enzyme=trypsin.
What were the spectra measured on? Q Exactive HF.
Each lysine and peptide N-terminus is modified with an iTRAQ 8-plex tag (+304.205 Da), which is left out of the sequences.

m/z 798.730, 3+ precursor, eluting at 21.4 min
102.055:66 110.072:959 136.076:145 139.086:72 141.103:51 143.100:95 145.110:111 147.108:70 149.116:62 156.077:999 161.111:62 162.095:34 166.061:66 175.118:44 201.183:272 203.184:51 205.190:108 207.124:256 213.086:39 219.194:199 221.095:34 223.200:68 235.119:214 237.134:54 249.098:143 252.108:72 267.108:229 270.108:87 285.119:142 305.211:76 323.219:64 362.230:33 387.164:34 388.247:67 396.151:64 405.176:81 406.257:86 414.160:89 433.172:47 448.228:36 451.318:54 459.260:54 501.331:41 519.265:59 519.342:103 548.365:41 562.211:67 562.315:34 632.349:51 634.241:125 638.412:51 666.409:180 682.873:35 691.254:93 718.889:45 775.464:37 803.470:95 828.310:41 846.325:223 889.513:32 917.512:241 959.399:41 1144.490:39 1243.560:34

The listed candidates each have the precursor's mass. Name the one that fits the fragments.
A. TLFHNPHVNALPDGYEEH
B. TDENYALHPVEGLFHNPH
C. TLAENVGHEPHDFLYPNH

Which one? A, TLFHNPHVNALPDGYEEH. Number of matched b and y ions: 15 for A, 2 for B and 3 for C.

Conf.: 99%
Marked peaks: {"y1": 156.077, "y2": 285.119, "y3": 414.160, "y5": 634.241, "y7": 846.325, "y8": 959.399, "y10": 1144.490, "y11": 1243.560, "b1": 406.257, "b2": 519.342, "b3": 666.409, "b4": 803.470, "b5": 917.512, "b5 2+": 459.260, "b9 2+": 682.873, "y2-H2O": 267.108, "y3-H2O": 396.151, "y7-H2O": 828.310, "b2-H2O": 501.331, "a3": 638.412, "a5": 889.513, "internal PH-CO": 207.124, "internal PD": 213.086, "internal PH": 235.119, "internal HV": 237.134, "internal HN": 252.108, "internal PDG": 270.108, "internal PDGY": 433.172, "internal NPHV": 448.228, "internal PHVNA": 519.265, "internal PDGYE": 562.211, "internal PHVNAL": 632.349, "internal PDGYEE": 691.254, "immonium E": 102.055, "immonium H": 110.072, "immonium Y": 136.076, "cleaved tag": 305.211}